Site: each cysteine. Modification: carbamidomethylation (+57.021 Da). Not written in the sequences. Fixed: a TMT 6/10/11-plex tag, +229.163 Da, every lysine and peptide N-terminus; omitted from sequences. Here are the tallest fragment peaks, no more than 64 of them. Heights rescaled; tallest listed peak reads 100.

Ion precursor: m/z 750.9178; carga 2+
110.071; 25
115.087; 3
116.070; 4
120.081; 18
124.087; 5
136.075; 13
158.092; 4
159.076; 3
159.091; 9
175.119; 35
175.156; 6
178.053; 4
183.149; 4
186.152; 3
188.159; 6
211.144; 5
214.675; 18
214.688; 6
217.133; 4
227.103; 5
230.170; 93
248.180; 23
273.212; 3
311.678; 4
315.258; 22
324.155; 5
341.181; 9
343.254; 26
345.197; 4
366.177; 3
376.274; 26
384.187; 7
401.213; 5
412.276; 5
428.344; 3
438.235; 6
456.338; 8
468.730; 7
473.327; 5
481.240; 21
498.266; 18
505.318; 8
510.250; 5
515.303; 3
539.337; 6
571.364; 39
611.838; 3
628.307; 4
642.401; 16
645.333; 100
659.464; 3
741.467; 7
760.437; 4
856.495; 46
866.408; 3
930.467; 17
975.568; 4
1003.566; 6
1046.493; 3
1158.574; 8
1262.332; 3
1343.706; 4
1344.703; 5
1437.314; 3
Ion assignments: 175.12 -> y1 +R | 401.21 -> y3 +PE | 498.27 -> y4 +P | 645.33 -> y5 +F | 930.47 -> y8 +AVD | 1158.57 -> y10 +LD | 343.25 -> b1 +I | 456.34 -> b2 +L | 571.36 -> b3 +D | 642.40 -> b4 +A | 741.47 -> b5 +V | 856.50 -> b6 +D | 1003.57 -> b7 +F | 158.09 -> y1-NH3 | 384.19 -> y3-NH3 | 481.24 -> y4-NH3 | 628.31 -> y5-NH3 | 315.26 -> a1 | 428.34 -> a2 | 975.57 -> a7 | 227.10 -> internal PE | 324.16 -> internal PPE | 120.08 -> imm F | 230.17 -> intact tag
Ranking:
#1 ILDAVDFPPER (0.99)
Modified residues: only the fixed ones
Bond coverage: 9 of 10
Order not shown by the fragments: P9-E10

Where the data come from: Proteins were cut into peptides with trypsin.